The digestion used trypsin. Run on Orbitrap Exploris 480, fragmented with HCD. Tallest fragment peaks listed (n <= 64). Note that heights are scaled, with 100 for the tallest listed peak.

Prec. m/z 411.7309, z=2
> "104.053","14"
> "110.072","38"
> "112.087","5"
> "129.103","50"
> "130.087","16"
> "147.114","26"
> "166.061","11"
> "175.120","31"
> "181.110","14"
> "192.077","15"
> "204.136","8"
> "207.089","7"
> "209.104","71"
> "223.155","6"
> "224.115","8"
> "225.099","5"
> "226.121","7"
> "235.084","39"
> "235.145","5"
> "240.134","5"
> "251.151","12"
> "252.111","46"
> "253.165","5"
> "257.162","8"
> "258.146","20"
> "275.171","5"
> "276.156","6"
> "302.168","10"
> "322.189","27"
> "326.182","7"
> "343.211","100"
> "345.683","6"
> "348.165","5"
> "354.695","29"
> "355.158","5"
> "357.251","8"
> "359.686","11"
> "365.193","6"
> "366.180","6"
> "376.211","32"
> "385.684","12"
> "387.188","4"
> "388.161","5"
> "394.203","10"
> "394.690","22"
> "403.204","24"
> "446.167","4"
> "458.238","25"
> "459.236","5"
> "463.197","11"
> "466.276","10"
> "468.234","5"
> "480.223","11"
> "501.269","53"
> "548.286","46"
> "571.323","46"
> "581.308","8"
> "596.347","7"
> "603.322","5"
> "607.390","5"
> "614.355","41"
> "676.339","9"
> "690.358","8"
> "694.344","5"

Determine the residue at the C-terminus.
Lysine, i.e. K.

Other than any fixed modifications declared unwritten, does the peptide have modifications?
Nope.

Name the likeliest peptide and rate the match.
- AHLPQEK (almost certain, 98%)

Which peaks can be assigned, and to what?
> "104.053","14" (n/a)
> "110.072","38" (imm. H)
> "112.087","5" (n/a)
> "129.103","50" (y1-H2O)
> "130.087","16" (y1-NH3)
> "147.114","26" (y1)
> "166.061","11" (n/a)
> "175.120","31" (n/a)
> "181.110","14" (a2)
> "192.077","15" (n/a)
> "204.136","8" (n/a)
> "207.089","7" (n/a)
> "209.104","71" (b2)
> "223.155","6" (n/a)
> "224.115","8" (n/a)
> "225.099","5" (n/a)
> "226.121","7" (n/a)
> "235.084","39" (n/a)
> "235.145","5" (n/a)
> "240.134","5" (n/a)
> "251.151","12" (n/a)
> "252.111","46" (n/a)
> "253.165","5" (n/a)
> "257.162","8" (n/a)
> "258.146","20" (y2-H2O)
> "275.171","5" (n/a)
> "276.156","6" (y2)
> "302.168","10" (n/a)
> "322.189","27" (b3)
> "326.182","7" (n/a)
> "343.211","100" (n/a)
> "345.683","6" (n/a)
> "348.165","5" (n/a)
> "354.695","29" (n/a)
> "355.158","5" (n/a)
> "357.251","8" (n/a)
> "359.686","11" (n/a)
> "365.193","6" (n/a)
> "366.180","6" (n/a)
> "376.211","32" (y6 2+)
> "385.684","12" (n/a)
> "387.188","4" (y3-NH3)
> "388.161","5" (n/a)
> "394.203","10" (n/a)
> "394.690","22" (n/a)
> "403.204","24" (n/a)
> "446.167","4" (n/a)
> "458.238","25" (n/a)
> "459.236","5" (n/a)
> "463.197","11" (n/a)
> "466.276","10" (n/a)
> "468.234","5" (n/a)
> "480.223","11" (n/a)
> "501.269","53" (y4)
> "548.286","46" (n/a)
> "571.323","46" (n/a)
> "581.308","8" (n/a)
> "596.347","7" (y5-H2O)
> "603.322","5" (n/a)
> "607.390","5" (n/a)
> "614.355","41" (y5)
> "676.339","9" (b6)
> "690.358","8" (n/a)
> "694.344","5" (n/a)

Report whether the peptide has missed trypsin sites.
None were missed.